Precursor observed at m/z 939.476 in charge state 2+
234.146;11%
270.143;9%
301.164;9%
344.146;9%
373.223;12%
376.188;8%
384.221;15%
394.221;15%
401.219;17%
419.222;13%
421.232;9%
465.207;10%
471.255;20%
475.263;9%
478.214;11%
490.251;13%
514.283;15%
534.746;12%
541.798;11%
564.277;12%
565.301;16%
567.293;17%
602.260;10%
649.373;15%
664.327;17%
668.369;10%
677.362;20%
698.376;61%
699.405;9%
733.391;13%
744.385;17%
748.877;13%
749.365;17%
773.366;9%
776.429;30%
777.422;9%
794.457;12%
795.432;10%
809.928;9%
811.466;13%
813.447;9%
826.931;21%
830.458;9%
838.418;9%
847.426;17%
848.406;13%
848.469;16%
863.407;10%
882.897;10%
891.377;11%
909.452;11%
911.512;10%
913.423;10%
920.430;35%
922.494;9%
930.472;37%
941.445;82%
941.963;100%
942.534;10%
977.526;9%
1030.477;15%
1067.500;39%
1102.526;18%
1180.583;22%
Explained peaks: y4 (490.251), y7 +STA (749.365), y8 +N (863.407), y9 +G (920.430), y10 +F (1067.500), y11 +L (1180.583), y16++ (847.426), b4 (384.221), b5 +S (471.255), b7 +NI (698.376), b8 +L (811.466), y16-H2O++ (838.418), b6-H2O (567.293), precursor-H2O++ (930.472), DDL internal (344.146)
Shortlist:
* AIQASNILFGNSTADDLK (90%)
PTMs: none; Molecular formula: C81H132N22O29; Monoisotopic mass: 1876.9531 Da; Share of listed intensity explained: 30%; Bonds covered: 9 of 17; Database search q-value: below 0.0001
Likely co-fragmented peptide: GPFVYLVAGDNPEVNASK/2 at m/z 938.97, with y2 (234.146), b4 (401.219), y4 (419.222), b5 (564.277), b6 (677.362), y7 (744.385), b7 (776.429), y10 (1030.477)

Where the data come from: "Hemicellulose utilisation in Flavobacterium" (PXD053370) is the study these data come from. The sample originates from Flavobacterium sp. F52. The peptides come from proteins digested with trypsin. What were the spectra measured on? Orbitrap Fusion.